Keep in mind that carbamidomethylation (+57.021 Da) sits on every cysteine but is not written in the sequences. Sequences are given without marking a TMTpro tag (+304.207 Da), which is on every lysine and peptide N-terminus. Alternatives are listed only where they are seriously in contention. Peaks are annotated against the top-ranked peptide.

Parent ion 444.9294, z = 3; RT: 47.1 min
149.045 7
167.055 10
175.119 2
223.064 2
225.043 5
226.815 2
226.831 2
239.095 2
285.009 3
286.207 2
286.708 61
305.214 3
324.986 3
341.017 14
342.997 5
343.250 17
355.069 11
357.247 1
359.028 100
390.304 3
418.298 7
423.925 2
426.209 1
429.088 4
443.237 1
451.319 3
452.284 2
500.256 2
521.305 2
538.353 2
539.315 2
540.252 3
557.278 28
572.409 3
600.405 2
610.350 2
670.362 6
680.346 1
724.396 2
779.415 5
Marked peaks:
451.319: y1 +K
538.353: y2 +S
452.284: b1 +F
539.315: b2 +S
610.350: b3 +A
724.396: b4 +N
521.305: b2-H2O
305.214: intact tag
Peptide call: FSANASK (confidence 0.90)
Mods: only the fixed ones
Chemical formula: C47[13C]14H99N11[15N]4O17
Calculated mass: 1331.7694 Da
Mass error: -2.3 ppm
Matched intensity: 5%
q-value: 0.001
Protein: Probable ATP-binding protein YbiT (Bd3637, Q6MHB3)
Protein's organism: Bdellovibrio bacteriovorus
Stretches of unproven order: none

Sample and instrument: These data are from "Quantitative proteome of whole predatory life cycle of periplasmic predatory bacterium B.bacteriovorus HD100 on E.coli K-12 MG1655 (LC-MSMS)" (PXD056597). Origin (species): Bdellovibrio bacteriovorus HD100. Sample details: strain: HD100 and K-12 MG1655; material: cell pellet; genotype: wild type; medium: Ca/HEPES buffer. The digesting enzyme was trypsin. Run on Orbitrap Fusion Lumos.